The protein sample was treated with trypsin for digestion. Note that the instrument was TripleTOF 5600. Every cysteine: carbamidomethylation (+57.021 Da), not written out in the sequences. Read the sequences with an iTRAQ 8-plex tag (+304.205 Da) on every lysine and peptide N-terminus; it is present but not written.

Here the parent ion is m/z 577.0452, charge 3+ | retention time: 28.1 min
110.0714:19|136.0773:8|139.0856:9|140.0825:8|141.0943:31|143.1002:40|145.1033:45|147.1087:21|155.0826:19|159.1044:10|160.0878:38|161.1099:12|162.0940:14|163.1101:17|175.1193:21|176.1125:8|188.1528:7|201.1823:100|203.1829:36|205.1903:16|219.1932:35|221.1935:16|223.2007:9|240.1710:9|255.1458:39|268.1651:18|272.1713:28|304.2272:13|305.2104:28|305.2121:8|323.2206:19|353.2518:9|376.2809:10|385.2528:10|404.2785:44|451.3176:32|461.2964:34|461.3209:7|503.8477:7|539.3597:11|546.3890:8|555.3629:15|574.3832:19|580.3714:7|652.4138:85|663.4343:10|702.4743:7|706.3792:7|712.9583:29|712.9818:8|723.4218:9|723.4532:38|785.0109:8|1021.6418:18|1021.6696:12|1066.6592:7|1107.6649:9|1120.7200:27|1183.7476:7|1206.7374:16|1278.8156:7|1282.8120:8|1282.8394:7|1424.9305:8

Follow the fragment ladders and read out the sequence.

The precursor, m/z 577.0452 with charge state 3+, has neutral mass 1728.114 Da.

Starting from water plus a proton (19.018), the y series reads from the C-terminus:
y1 175.1193: +156.1015 = R
y2 272.1713: +97.0520 = P
y3 385.2528: +113.0815 = L/I
y5 555.3629: +170.1101 = a gap consistent with A + V, or G + L/I
y6 652.4138: +97.0509 = P
y7 723.4532: +71.0394 = A
From the final y ion to the whole peptide (MH+): 1005.67 = residues left unassigned

Series: b; read from: N-terminus; start: a proton (1.007):
b1 404.2785: +403.2712 = V with the terminal +304.21
b2 461.2964: +57.0179 = G
b3 574.3832: +113.0868 = L/I

From b 574.3832, y 723.4532 and the neutral mass: 432.29 = K(+304.21)

Result: VGLKAP[170.1101 Da]LPR, incomplete where a mass is shown. Mass does not tell L from I, so L stands for either.

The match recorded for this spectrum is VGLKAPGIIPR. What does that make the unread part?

The gap of 170.1101 is GI, calculated 170.106.
The peptide's calculated mass is 1728.124 Da.

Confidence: high, 99%
Annotated peaks:
y1: 175.1193
y2: 272.1713
y3: 385.2528
y5: 555.3629
y6: 652.4138
y7: 723.4532
y10²⁺: 663.4343
b1: 404.2785
b2: 461.2964
b3: 574.3832
b4²⁺: 503.8477
b5²⁺: 539.3597
y2-NH3: 255.1458
a1: 376.2809
a3: 546.3890
internal-PGI: 268.1651
cleaved tag: 305.2121